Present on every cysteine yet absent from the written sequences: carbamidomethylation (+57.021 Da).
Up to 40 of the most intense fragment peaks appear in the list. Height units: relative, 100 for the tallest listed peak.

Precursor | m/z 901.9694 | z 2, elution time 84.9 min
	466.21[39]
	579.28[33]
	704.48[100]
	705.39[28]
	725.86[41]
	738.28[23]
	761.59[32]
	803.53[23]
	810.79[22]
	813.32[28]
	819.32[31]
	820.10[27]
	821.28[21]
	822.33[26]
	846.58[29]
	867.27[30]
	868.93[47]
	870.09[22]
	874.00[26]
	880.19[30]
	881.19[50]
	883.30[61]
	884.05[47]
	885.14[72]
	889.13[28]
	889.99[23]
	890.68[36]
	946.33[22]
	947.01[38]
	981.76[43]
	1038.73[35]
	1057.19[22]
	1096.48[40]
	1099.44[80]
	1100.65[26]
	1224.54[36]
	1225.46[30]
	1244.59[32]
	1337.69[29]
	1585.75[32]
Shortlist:
- (pyro)-QAVALLQDNYPEFIAK (0.99)
Monoisotopic mass: 1801.9251 Da
Precursor error: -0.4 ppm
Share of listed intensity explained: 43%
Bond coverage: 11 of 15
Precursor neutral mass: 1801.924 Da
Order not fixed by the main ion series: P11-I14, A15-K16
Ion assignments:
  466.21 b5
  579.28 b6
  704.48 y6
  705.39 y6+i
  725.86 y12(2+)
  761.59 y13(2+)
  810.79 y14(2+)
  822.33 b8
  846.58 y15(2+)
  867.27 y7
  1096.48 y9
  1099.44 b10
  1224.54 y10
  1225.46 y10+i
  1337.69 y11
  1585.75 b14

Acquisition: Protein digestion was performed with trypsin. Fragmentation used: CID. Expect fragment mass errors of up to 0.5 m/z.